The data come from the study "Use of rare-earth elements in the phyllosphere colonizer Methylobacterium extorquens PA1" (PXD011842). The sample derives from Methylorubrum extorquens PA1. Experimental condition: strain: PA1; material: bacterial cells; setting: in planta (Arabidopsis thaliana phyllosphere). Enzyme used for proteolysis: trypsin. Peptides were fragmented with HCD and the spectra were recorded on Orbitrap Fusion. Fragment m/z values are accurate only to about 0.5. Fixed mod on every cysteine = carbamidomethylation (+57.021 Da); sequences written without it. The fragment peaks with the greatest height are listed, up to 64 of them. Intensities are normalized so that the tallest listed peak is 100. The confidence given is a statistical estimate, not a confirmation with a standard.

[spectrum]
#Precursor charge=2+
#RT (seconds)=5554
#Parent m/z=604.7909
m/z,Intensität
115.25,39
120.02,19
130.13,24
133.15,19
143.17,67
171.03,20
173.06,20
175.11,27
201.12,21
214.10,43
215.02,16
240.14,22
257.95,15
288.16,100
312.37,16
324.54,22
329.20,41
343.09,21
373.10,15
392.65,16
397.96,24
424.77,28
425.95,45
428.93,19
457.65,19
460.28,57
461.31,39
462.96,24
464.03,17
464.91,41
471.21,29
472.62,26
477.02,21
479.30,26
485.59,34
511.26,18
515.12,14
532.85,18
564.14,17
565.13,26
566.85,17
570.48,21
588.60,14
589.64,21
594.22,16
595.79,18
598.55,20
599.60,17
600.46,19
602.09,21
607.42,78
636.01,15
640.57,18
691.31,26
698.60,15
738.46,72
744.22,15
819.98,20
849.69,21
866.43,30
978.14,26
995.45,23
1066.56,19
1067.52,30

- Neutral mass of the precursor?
  First m/z − 1.00728, then × 2: 1207.567 Da.

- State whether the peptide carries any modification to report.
  Yes. Mods: carbamylation on the N-terminus.

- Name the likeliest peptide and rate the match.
    (+43.01)-VAEQMFGDLR	0.90

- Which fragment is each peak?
    115.25 a1
  120.02 imm(F)
  143.17 b1
  175.11 y1
  214.10 b2
  288.16 y2
  343.09 b3
  460.28 y4
  471.21 b4
  595.79 prec-H2O^2
  607.42 y5
  738.46 y6
  866.43 y7
  995.45 y8
  1066.56 y9